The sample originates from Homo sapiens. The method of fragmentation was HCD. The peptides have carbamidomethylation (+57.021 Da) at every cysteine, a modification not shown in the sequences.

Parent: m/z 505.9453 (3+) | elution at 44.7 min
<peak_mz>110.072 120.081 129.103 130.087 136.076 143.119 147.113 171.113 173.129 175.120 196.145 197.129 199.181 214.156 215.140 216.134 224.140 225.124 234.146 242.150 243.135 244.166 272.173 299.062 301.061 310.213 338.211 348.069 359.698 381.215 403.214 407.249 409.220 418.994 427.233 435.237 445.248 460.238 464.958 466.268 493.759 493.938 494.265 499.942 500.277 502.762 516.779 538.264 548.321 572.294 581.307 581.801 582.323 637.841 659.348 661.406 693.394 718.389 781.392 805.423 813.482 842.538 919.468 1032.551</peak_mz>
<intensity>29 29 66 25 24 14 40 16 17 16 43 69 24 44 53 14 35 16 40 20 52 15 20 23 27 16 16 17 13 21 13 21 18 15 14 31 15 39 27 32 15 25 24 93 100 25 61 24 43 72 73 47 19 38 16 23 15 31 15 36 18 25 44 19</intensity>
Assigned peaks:
147.113 y1
234.146 y2
381.215 y3
718.389 y6
359.698 y6++
805.423 y7
403.214 y7++
919.468 y8
460.238 y8++
1032.551 y9
516.779 y9++
581.307 y10++
637.841 y11++
242.150 b2
129.103 y1-H2O
130.087 y1-NH3
216.134 y2-H2O
572.294 y10-H2O++
224.140 b2-H2O
225.124 b2-NH3
338.211 b3-NH3
466.268 b4-H2O
693.394 b6-H2O
502.762 b9-H2O++
214.156 a2
499.942 p-H2O+++
500.277 p-NH3+++
215.140 internal-IE-CO
243.135 internal-IE
110.072 immonium H
120.081 immonium F
Putative peptide: QLIEINSHSLFSK
Estimated confidence: 99%
Elemental formula: C68H110N18O21
Precursor mass error: +3.1 ppm
Matched intensity: 61%
Taxon: Homo sapiens
Order not shown by the fragments: Q1-L2, H8-L10